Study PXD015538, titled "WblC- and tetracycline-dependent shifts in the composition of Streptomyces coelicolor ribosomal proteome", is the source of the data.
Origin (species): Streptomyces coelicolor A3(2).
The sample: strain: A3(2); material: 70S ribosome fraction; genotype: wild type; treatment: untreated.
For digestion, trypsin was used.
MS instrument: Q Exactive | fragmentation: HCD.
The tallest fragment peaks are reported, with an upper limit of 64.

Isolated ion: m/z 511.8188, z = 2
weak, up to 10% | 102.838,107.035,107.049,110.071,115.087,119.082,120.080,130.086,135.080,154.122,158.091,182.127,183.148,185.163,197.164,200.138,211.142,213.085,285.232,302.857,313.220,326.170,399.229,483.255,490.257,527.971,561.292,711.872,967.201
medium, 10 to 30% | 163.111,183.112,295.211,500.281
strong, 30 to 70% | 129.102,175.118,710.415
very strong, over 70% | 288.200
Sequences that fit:
#1 KAIPLPDIR (very high, 99%)
Error: -5.2 ppm
Explained intensity: 60%
Bond coverage: 5 of 8
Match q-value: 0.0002
From protein: UvrABC system protein A (uvrA, Q9Z507)
Residues: 601-609
Observed mass: 1021.623 Da
Order not fixed by the main ion series: K1-A2, P4-L5, P6-D7
Assignments: 175.118 is y1; 288.200 is y2; 500.281 is y4; 710.415 is y6; 200.138 is b2; 313.220 is b3; 158.091 is y1-NH3; 483.255 is y4-NH3; 182.127 is b2-H2O; 183.112 is b2-NH3; 295.211 is b3-H2O; 183.148 is internal IP-CO; 211.142 is internal IP; 213.085 is internal PD; 326.170 is internal LPD